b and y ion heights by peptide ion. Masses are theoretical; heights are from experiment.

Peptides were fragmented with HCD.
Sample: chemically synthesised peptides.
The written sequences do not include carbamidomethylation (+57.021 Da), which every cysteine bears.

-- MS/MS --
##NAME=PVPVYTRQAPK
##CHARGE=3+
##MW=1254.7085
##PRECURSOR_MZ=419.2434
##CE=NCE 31
| peak_mz | Abund | Ion |
| :--- | :--- | :--- |
| 147.113 | 0.08 | y1 |
| 197.128 | 0.32 | b2 |
| 244.166 | 0.18 | y2 |
| 315.203 | 0.02 | y3 |
| 432.240 | 0.11 | y7++ |
| 443.261 | 0.02 | y4 |
| 481.775 | 0.12 | y8++ |
| 530.301 | 1.00 | y9++ |
| 579.835 | 0.05 | y10++ |
| 599.362 | 0.02 | y5 |
| 700.410 | 0.07 | y6 |
| 863.473 | 0.31 | y7 |
| 962.542 | 0.09 | y8 |

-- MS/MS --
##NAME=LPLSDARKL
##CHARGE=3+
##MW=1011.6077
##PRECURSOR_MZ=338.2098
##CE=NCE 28
| peak_mz | Abund | Ion |
| :--- | :--- | :--- |
| 132.102 | 0.04 | y1 |
| 211.144 | 0.23 | b2 |
| 244.171 | 0.36 | y4++ |
| 260.197 | 0.03 | y2 |
| 301.685 | 0.01 | y5++ |
| 345.201 | 0.18 | y6++ |
| 401.743 | 0.16 | y7++ |
| 441.264 | 0.05 | b8++ |
| 450.269 | 0.29 | y8++ |
| 487.335 | 0.41 | y4 |
| 526.287 | 0.02 | b5 |
| 602.362 | 0.15 | y5 |
| 689.394 | 1.00 | y6 |
| 802.478 | 0.44 | y7 |

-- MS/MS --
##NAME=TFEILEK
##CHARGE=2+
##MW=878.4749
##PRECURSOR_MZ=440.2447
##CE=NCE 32
| peak_mz | Abund | Ion |
| :--- | :--- | :--- |
| 147.113 | 0.26 | y1 |
| 249.123 | 0.34 | b2 |
| 276.155 | 0.34 | y2 |
| 378.166 | 0.10 | b3 |
| 389.239 | 0.41 | y3 |
| 389.721 | 0.04 | y6++ |
| 491.250 | 0.04 | b4 |
| 502.324 | 0.31 | y4 |
| 631.366 | 1.00 | y5 |
| 778.435 | 0.32 | y6 |

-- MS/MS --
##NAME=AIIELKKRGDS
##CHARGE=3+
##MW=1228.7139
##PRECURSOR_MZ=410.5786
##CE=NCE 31
| peak_mz | Abund | Ion |
| :--- | :--- | :--- |
| 106.050 | 0.05 | y1 |
| 185.128 | 0.08 | b2 |
| 345.698 | 0.03 | y6++ |
| 402.240 | 0.25 | y7++ |
| 434.199 | 0.04 | y4 |
| 466.762 | 0.20 | y8++ |
| 523.304 | 1.00 | y9++ |
| 562.294 | 0.12 | y5 |
| 579.846 | 0.11 | y10++ |
| 690.389 | 0.11 | y6 |
| 803.473 | 0.15 | y7 |
| 932.516 | 0.07 | y8 |

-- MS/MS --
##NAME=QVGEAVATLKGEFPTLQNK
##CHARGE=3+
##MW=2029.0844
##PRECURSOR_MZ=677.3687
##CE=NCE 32
| peak_mz | Abund | Ion |
| :--- | :--- | :--- |
| 147.113 | 0.21 | y1 |
| 228.134 | 0.21 | b2 |
| 261.156 | 0.33 | y2 |
| 350.703 | 0.21 | y6++ |
| 389.214 | 0.09 | y3 |
| 581.317 | 0.26 | y10++ |
| 603.346 | 0.07 | y5 |
| 688.383 | 0.22 | y12++ |
| 700.399 | 0.86 | y6 |
| 723.901 | 0.64 | y13++ |
| 773.435 | 0.51 | y14++ |
| 808.954 | 0.34 | y15++ |
| 847.467 | 0.38 | y7 |
| 873.475 | 0.09 | y16++ |
| 901.986 | 0.71 | y17++ |
| 951.520 | 0.08 | y18++ |
| 1033.531 | 1.00 | y9 |
| 1161.626 | 0.34 | y10 |
| 1274.710 | 0.12 | y11 |
| 1375.758 | 0.08 | y12 |
| 1446.795 | 0.08 | y13 |

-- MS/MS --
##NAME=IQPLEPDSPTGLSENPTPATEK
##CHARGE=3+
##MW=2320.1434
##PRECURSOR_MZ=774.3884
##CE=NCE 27
| peak_mz | Abund | Ion |
| :--- | :--- | :--- |
| 147.113 | 0.07 | y1 |
| 242.150 | 1.00 | b2 |
| 339.203 | 0.03 | b3 |
| 372.200 | 0.04 | y7++ |
| 377.203 | 0.03 | y3 |
| 429.222 | 0.01 | y8++ |
| 452.287 | 0.03 | b4 |
| 545.293 | 0.20 | y5 |
| 581.329 | 0.12 | b5 |
| 646.341 | 0.01 | y6 |
| 721.362 | 0.03 | y14++ |
| 743.393 | 0.23 | y7 |
| 764.878 | 0.03 | y15++ |
| 822.392 | 0.03 | y16++ |
| 857.436 | 0.12 | y8 |
| 870.918 | 0.15 | y17++ |
| 880.441 | 0.04 | b8 |
| 935.439 | 0.04 | y18++ |
| 986.479 | 0.05 | y9 |
| 1040.508 | 0.34 | y20++ |
| 1073.511 | 0.09 | y10 |
| 1135.563 | 0.03 | b11 |
| 1186.595 | 0.01 | y11 |
| 1243.616 | 0.03 | y12 |
| 1248.647 | 0.03 | b12 |
| 1441.717 | 0.01 | y14 |
| 1740.829 | 0.01 | y17 |

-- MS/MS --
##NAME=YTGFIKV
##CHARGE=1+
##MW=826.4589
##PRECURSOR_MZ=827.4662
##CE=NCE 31
| peak_mz | Abund | Ion |
| :--- | :--- | :--- |
| 246.181 | 0.93 | y2 |
| 265.118 | 0.47 | b2 |
| 322.140 | 0.36 | b3 |
| 359.265 | 0.38 | y3 |
| 469.208 | 1.00 | b4 |
| 563.355 | 0.14 | y5 |
| 582.292 | 0.24 | b5 |
| 664.403 | 0.11 | y6 |
| 710.387 | 0.11 | b6 |

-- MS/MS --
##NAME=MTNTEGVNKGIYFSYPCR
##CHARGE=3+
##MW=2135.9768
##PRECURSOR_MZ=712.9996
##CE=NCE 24
| peak_mz | Abund | Ion |
| :--- | :--- | :--- |
| 175.119 | 0.14 | y1 |
| 233.095 | 0.36 | b2 |
| 415.187 | 0.07 | y6++ |
| 432.202 | 0.64 | y3 |
| 448.186 | 0.14 | b4 |
| 496.718 | 0.14 | y7++ |
| 516.743 | 0.07 | b10++ |
| 573.285 | 0.14 | b11++ |
| 577.229 | 0.07 | b5 |
| 595.266 | 0.29 | y4 |
| 645.819 | 0.14 | y10++ |
| 682.298 | 0.93 | y5 |
| 702.840 | 0.21 | y11++ |
| 752.374 | 0.21 | y12++ |
| 780.885 | 1.00 | y13++ |
| 829.366 | 0.79 | y6 |
| 845.406 | 0.64 | y14++ |
| 895.930 | 0.50 | y15++ |
| 952.952 | 0.86 | y16++ |
| 992.429 | 0.64 | y7 |
| 1003.475 | 0.36 | y17++ |
| 1032.478 | 0.21 | b10 |
| 1145.562 | 0.21 | b11 |
| 1162.535 | 0.14 | y9 |
| 1308.625 | 0.07 | b12 |

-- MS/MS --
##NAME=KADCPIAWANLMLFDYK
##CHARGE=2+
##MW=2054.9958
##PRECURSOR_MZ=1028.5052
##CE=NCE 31
| peak_mz | Abund | Ion |
| :--- | :--- | :--- |
| 147.113 | 0.25 | y1 |
| 200.139 | 0.08 | b2 |
| 310.176 | 1.00 | y2 |
| 315.166 | 0.29 | b3 |
| 425.203 | 0.46 | y3 |
| 475.197 | 0.42 | b4 |
| 564.269 | 0.12 | b10++ |
| 572.271 | 0.54 | y4 |
| 620.811 | 0.33 | b11++ |
| 685.334 | 0.67 | b6 |
| 686.331 | 0.21 | b12++ |
| 742.873 | 0.04 | b13++ |
| 756.371 | 0.50 | b7 |
| 816.396 | 0.29 | y6 |
| 871.426 | 0.08 | y14++ |
| 929.480 | 0.12 | y7 |
| 942.450 | 0.29 | b8 |
| 1013.487 | 0.17 | b9 |
| 1043.523 | 0.25 | y8 |
| 1114.560 | 0.46 | y9 |
| 1127.530 | 0.17 | b10 |
| 1240.614 | 0.21 | b11 |
| 1300.639 | 0.46 | y10 |
| 1371.655 | 0.58 | b12 |
| 1484.739 | 0.25 | b13 |
| 1581.813 | 0.33 | y13 |
| 1631.807 | 0.04 | b14 |
| 1741.844 | 0.08 | y14 |
| 1746.834 | 0.08 | b15 |

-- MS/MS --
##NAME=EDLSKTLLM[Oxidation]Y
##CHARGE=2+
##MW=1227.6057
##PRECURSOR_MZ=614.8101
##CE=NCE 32
| peak_mz | Abund | Ion |
| :--- | :--- | :--- |
| 182.081 | 0.71 | y1 |
| 245.077 | 0.88 | b2 |
| 329.117 | 1.00 | y2 |
| 358.161 | 0.12 | b3 |
| 394.213 | 0.04 | b7++ |
| 442.201 | 0.19 | y3 |
| 445.193 | 0.04 | b4 |
| 555.285 | 0.13 | y4 |
| 573.288 | 0.06 | b5 |
| 656.332 | 0.33 | y5 |
| 674.336 | 0.13 | b6 |
| 784.427 | 0.20 | y6 |
| 787.420 | 0.26 | b7 |
| 871.459 | 0.48 | y7 |
| 900.504 | 0.31 | b8 |
| 984.543 | 0.27 | y8 |
| 1047.539 | 0.06 | b9 |

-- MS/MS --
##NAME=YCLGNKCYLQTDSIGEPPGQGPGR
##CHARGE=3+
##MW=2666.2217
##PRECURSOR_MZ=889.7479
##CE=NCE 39
| peak_mz | Abund | Ion |
| :--- | :--- | :--- |
| 175.119 | 0.06 | y1 |
| 324.101 | 0.28 | b2 |
| 329.193 | 0.07 | y3 |
| 334.677 | 0.12 | y7++ |
| 383.204 | 0.18 | y8++ |
| 386.215 | 0.13 | y4 |
| 437.185 | 0.08 | b3 |
| 514.273 | 0.03 | y5 |
| 571.295 | 0.18 | y6 |
| 668.347 | 0.33 | y7 |
| 701.318 | 0.02 | b11++ |
| 736.345 | 0.09 | b6 |
| 765.400 | 1.00 | y8 |
| 894.443 | 0.04 | y9 |
| 896.375 | 0.05 | b7 |
| 951.464 | 0.33 | y10 |
| 1059.439 | 0.04 | b8 |
| 1064.548 | 0.04 | y11 |
| 1151.580 | 0.06 | y12 |
| 1172.523 | 0.03 | b9 |
| 1266.607 | 0.02 | y13 |
| 1367.655 | 0.02 | y14 |

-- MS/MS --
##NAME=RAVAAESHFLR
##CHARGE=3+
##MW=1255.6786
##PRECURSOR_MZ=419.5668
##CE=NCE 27
| peak_mz | Abund | Ion |
| :--- | :--- | :--- |
| 175.119 | 0.15 | y1 |
| 228.146 | 0.02 | b2 |
| 235.148 | 0.02 | b5++ |
| 286.669 | 0.55 | y4++ |
| 288.203 | 0.19 | y2 |
| 299.669 | 0.02 | b6++ |
| 327.214 | 0.10 | b3 |
| 330.185 | 0.62 | y5++ |
| 343.185 | 0.01 | b7++ |
| 394.706 | 0.05 | y6++ |
| 398.251 | 0.32 | b4 |
| 411.714 | 0.23 | b8++ |
| 430.225 | 0.05 | y7++ |
| 435.271 | 1.00 | y3 |
| 465.743 | 0.03 | y8++ |
| 469.288 | 0.54 | b5 |
| 485.249 | 0.09 | b9++ |
| 515.277 | 0.02 | y9++ |
| 541.791 | 0.02 | b10++ |
| 550.796 | 0.04 | y10++ |
| 572.330 | 0.35 | y4 |
| 598.331 | 0.58 | b6 |
| 659.362 | 0.28 | y5 |
| 685.363 | 0.35 | b7 |
| 788.405 | 0.08 | y6 |
| 822.422 | 0.02 | b8 |
| 859.442 | 0.03 | y7 |
| 930.479 | 0.03 | y8 |

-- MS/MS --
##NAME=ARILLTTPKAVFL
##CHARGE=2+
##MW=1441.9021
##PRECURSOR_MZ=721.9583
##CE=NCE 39
| peak_mz | Abund | Ion |
| :--- | :--- | :--- |
| 132.102 | 0.07 | y1 |
| 228.146 | 0.10 | b2 |
| 279.170 | 0.26 | y2 |
| 341.230 | 0.05 | b3 |
| 378.239 | 0.01 | y3 |
| 454.314 | 0.11 | b4 |
| 533.343 | 0.71 | b10++ |
| 567.398 | 0.20 | b5 |
| 582.877 | 0.09 | b11++ |
| 668.445 | 0.23 | b6 |
| 769.493 | 1.00 | b7 |
| 994.641 | 0.17 | b9 |
| 1065.678 | 0.06 | b10 |

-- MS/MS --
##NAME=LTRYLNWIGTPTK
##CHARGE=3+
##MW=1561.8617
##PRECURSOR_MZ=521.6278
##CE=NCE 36
| peak_mz | Abund | Ion |
| :--- | :--- | :--- |
| 147.113 | 0.17 | y1 |
| 215.139 | 0.02 | b2 |
| 248.160 | 0.16 | y2 |
| 345.213 | 1.00 | y3 |
| 371.240 | 0.07 | b3 |
| 446.261 | 0.07 | y4 |
| 503.282 | 0.71 | y5 |
| 534.303 | 0.09 | b4 |
| 616.366 | 0.29 | y6 |
| 647.388 | 0.16 | b5 |
| 725.396 | 0.02 | y12++ |
| 761.430 | 0.79 | b6 |
| 802.446 | 0.06 | y7 |
| 916.489 | 0.01 | y8 |
| 947.510 | 0.33 | b7 |